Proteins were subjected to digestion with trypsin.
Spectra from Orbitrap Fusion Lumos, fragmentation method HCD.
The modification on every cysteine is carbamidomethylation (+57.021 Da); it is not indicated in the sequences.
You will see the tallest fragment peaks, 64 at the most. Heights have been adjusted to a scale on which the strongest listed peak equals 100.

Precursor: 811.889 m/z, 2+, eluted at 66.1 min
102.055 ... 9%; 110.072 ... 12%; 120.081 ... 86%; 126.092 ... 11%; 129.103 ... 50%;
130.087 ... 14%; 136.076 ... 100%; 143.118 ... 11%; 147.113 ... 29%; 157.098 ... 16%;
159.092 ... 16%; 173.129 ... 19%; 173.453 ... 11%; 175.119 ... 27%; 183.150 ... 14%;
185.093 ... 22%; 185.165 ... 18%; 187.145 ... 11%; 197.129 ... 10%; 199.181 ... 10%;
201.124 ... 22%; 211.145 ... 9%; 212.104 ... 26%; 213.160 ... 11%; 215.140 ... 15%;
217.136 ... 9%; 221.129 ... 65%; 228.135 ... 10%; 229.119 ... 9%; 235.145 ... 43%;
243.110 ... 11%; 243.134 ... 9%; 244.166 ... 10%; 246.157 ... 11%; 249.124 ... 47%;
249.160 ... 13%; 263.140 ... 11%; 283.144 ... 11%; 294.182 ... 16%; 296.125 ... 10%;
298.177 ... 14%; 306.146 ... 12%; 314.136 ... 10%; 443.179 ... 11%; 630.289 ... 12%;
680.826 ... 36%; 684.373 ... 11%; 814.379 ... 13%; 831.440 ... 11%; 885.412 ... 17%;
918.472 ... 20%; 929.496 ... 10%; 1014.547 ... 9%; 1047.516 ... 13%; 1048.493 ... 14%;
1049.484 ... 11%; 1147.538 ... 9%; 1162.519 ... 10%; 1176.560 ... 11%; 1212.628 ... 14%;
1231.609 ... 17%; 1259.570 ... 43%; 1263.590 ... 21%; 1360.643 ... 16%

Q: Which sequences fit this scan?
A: VYPSEESFSGFVFK
Posterior probability: 99%
Other possibilities: none found

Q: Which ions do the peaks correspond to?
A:
| m/z | ion |
|---|---|
| 102.055 | imm(E) |
| 120.081 | imm(F) |
| 129.103 | y1-H2O |
| 130.087 | y1-NH3 |
| 136.076 | imm(Y) |
| 147.113 | y1 |
| 235.145 | a2 |
| 263.140 | b2 |
| 294.182 | y2 |
| 296.125 | PSE-H2O internal |
| 314.136 | PSE internal |
| 443.179 | PSEE internal |
| 680.826 | y12^2+ |
| 684.373 | y6 |
| 831.440 | y7 |
| 918.472 | y8 |
| 1047.516 | y9 |
| 1176.560 | y10 |
| 1263.590 | y11 |
| 1360.643 | y12 |